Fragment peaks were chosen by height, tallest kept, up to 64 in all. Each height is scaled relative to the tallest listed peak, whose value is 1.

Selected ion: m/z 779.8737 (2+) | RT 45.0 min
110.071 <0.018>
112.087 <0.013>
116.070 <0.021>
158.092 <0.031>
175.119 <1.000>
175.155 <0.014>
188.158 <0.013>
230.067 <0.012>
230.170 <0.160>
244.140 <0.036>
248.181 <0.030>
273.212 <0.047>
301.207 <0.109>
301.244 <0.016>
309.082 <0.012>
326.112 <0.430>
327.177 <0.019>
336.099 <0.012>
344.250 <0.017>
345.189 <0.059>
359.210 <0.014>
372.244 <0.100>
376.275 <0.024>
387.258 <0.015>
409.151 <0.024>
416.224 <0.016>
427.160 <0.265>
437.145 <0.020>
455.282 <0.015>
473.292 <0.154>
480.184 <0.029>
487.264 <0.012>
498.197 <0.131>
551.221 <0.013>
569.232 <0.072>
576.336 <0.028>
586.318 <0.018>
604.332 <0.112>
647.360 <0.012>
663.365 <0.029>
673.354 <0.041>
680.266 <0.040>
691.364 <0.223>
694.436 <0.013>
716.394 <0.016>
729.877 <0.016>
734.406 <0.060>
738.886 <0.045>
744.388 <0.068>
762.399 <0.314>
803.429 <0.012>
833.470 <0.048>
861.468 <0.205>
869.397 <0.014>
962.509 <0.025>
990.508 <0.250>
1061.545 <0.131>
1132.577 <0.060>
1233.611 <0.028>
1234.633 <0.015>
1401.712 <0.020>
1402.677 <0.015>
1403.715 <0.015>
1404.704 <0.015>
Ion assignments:
  112.09 Imm-R-NH3
  158.09 y1-NH3
  175.12 y1
  230.17 tag ion
  273.21 a1
  301.21 b1
  309.08 y2-NH3
  326.11 y2
  344.25 a2
  372.24 b2
  409.15 y3-H2O
  427.16 y3
  455.28 b3-H2O
  473.29 b3
  480.18 y4-H2O
  498.20 y4
  551.22 y5-H2O
  569.23 y5
  576.34 a4
  586.32 b4-H2O
  604.33 b4
  663.37 a5
  673.35 b5-H2O
  680.27 y6-H2O
  691.36 b5
  734.41 a6
  744.39 b6-H2O
  762.40 b6
  833.47 a7
  861.47 b7
  990.51 b8
  1061.55 b9
  1132.58 b10
Potential peptides:
- (tmt)-AATMSAVEAATC(triox)R | fairly confident
Modified residues: a TMT 6/10/11-plex tag on the N-terminus and trioxidation on C12
Chemical formula: C58[13C]4H108N17[15N]O24S2
Theoretical neutral mass: 1557.7330 Da
Bonds covered: 12 of 12
Stretches of unproven order: none

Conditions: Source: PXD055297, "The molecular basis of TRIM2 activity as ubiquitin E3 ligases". Organisms in this study: Homo sapiens and Mus musculus. The sample: method: TMT isobaric labelling, high pH reversed-phase fractionation, nanoLC-MS/MS DDA; fraction: fraction 7. The sample was digested using trypsin. The method of fragmentation was HCD.